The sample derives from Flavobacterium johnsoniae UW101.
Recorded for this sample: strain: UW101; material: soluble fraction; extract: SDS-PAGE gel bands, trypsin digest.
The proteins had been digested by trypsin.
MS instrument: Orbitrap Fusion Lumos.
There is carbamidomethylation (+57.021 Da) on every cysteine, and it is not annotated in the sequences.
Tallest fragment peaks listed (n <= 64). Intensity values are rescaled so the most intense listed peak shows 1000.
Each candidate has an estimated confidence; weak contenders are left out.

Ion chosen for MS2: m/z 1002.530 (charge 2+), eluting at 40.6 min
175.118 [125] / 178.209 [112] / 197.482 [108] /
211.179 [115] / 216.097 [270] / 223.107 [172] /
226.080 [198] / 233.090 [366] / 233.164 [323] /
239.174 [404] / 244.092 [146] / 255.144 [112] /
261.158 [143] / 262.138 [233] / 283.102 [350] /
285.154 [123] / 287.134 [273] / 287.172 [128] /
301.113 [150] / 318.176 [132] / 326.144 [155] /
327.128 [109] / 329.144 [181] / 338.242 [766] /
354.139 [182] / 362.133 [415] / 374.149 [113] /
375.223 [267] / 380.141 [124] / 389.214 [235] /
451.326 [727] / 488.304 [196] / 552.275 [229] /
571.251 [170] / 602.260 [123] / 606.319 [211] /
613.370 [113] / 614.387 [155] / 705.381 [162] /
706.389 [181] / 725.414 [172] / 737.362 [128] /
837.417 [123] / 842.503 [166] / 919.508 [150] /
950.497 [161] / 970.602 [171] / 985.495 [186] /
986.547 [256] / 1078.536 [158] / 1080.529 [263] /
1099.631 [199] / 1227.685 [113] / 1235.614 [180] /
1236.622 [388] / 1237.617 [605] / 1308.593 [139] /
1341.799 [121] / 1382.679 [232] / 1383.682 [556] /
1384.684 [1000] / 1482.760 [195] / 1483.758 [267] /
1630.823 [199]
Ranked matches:
- YSEIGNLQLAEAQVIIDK - probable, 90%
Modified residues: none | Monoisotopic mass: 2003.0575 Da | Bonds covered: 7 of 17 | Species: Flavobacterium johnsoniae | Residues whose order the peaks leave open: Y1-E3, I4-L7, A10-V14, D17-K18
Annotated peaks: 262.14 is y2 | 375.22 is y3 | 488.30 is y4 | 986.55 is y9 | 1099.63 is y10 | 1227.69 is y11 | 380.14 is b3 | 233.09 is b2-H2O | 362.13 is b3-H2O | 223.11 is a2